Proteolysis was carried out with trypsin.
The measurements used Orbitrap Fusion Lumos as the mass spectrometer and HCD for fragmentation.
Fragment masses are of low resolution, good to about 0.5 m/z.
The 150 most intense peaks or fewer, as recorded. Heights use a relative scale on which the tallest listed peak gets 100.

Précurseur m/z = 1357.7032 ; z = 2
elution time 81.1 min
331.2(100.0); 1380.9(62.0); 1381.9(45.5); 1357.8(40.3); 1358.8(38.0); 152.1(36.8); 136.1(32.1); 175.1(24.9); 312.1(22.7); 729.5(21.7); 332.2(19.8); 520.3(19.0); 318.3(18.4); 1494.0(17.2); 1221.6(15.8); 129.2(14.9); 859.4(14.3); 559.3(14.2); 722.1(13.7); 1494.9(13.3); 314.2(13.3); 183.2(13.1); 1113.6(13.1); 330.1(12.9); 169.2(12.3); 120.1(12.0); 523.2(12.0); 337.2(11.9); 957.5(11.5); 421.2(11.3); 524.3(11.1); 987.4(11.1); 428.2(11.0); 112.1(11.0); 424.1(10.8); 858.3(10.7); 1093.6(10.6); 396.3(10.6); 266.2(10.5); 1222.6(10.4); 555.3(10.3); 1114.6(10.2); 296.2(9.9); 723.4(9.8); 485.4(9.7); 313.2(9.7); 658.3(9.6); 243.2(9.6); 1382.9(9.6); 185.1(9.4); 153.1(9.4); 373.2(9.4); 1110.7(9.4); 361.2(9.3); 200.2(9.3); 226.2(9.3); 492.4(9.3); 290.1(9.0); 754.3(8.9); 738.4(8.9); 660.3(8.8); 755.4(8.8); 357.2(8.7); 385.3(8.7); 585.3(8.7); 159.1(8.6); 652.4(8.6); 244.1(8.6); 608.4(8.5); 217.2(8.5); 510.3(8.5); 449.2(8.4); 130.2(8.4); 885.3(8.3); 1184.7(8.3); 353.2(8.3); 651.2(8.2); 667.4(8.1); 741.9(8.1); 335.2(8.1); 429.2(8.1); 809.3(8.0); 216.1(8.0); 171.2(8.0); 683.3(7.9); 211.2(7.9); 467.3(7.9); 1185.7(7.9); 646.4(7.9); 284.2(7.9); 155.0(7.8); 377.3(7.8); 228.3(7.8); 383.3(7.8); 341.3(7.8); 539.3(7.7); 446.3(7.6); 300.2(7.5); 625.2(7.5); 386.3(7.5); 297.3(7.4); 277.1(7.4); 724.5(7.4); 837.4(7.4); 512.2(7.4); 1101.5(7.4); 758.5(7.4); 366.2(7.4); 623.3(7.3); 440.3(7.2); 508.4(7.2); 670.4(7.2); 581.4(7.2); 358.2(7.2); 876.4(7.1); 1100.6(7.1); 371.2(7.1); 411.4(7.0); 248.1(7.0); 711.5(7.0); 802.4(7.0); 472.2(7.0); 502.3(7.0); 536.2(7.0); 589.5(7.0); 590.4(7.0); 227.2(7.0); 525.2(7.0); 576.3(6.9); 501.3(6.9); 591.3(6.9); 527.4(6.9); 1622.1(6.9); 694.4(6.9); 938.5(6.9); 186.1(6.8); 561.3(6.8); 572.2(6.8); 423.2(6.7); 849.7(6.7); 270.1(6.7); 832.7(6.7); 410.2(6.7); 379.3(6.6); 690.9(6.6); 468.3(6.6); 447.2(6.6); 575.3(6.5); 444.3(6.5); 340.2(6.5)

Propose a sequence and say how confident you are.
FSPGYMAMAHQLPVAGVVEAVIDGVR
Confidence: good, 90%

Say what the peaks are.
* 136.1 = imm Y
* 175.1 = y1
* 217.2 = b2-H2O
* 314.2 = b3-H2O or y3-NH3
* 331.2 = y3
* 332.2 = b3
* 361.2 = a4
* 371.2 = b4-H2O
* 446.3 = y4
* 559.3 = y5
* 658.3 = y6
* 683.3 = b6
* 690.9 = y14(2+)
* 711.5 = y7-H2O
* 729.5 = y7
* 754.3 = b7
* 938.5 = b9-H2O
* 957.5 = y9
* 1093.6 = b10
* 1113.6 = y11
* 1114.6 = y11+i
* 1184.7 = y12
* 1221.6 = b11
* 1222.6 = b11+i
* 1380.9 = y14
* 1381.9 = y14+i
* 1494.0 = y15
* 1494.9 = y15+i
* 1622.1 = y16

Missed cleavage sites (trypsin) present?
Count: 0.

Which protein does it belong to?
Adenosine deaminase (add, Q8X661), residues 99 to 124.